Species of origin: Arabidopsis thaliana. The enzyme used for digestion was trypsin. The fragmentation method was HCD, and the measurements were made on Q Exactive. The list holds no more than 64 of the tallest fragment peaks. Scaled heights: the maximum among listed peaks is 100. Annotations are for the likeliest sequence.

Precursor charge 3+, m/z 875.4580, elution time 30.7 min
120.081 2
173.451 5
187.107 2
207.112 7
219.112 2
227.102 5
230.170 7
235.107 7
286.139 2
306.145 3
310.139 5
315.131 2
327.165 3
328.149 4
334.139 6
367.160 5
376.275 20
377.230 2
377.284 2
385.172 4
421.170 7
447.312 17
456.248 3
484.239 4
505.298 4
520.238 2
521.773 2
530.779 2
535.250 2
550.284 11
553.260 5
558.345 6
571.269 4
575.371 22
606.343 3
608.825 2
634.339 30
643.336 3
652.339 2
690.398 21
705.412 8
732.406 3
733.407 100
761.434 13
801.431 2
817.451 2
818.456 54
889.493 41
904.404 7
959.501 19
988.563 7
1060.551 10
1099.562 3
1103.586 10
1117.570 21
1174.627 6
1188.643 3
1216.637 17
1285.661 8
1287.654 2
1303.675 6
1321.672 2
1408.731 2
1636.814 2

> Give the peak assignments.
b4+ (733.407) | y6+ (818.456) | y7+ (889.493) | b3+ (634.339) | y3+ (575.371) | b8+ (1117.570) | y4+ (690.398) | y1+ (376.275) | b6+ (959.501) | y2+ (447.312) | b9+ (1216.637) | y5+ (761.434) | y9+ (1103.586) | b7+ (1060.551) | b10-H2O+ (1285.661) | a4+ (705.412) | internal SFAD (421.170) | internal SF (235.107) | cleaved tag (230.170) | y8+ (988.563) | internal SF-CO (207.112) | b10+ (1303.675) | y3-NH3+ (558.345) | y10+ (1174.627) | internal FAD (334.139) | internal PET-H2O (310.139) | internal PE (227.102) | internal PET (328.149) | internal PETGV (484.239) | b2+ (505.298) | internal PETGVS (571.269) | internal PETG (385.172) | internal SFA (306.145) | b8-H2O+ (1099.562) | a3+ (606.343) | a9+ (1188.643) | y11-H2O++ (652.339) | b13+ (1636.814) | imm. F (120.081) | y12+ (1408.731) | internal ADQ (315.131) | internal ADV (286.139) | internal VS (187.107) | internal FA (219.112) | y6-NH3+ (801.431)

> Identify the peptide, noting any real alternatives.
(tmt)-FQEVPETGVSFADVAGADQAK(tmt), 99%

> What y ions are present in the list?
y1, y2, y3, y4, y5, y6, y7, y8, y9, y10 and y12.

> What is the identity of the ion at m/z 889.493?
m/z 889.493 is assigned as y7+, that is, the last 7 residues (AGADQAK), charge 1+.

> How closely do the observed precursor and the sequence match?
Error -0.5 ppm vs. calculated m/z 875.4585.

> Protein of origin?
ATP-dependent zinc metalloprotease FTSH 1, chloroplastic (FTSH1, Q39102), residues 251 to 271; it is shared, with other genes numbering 1.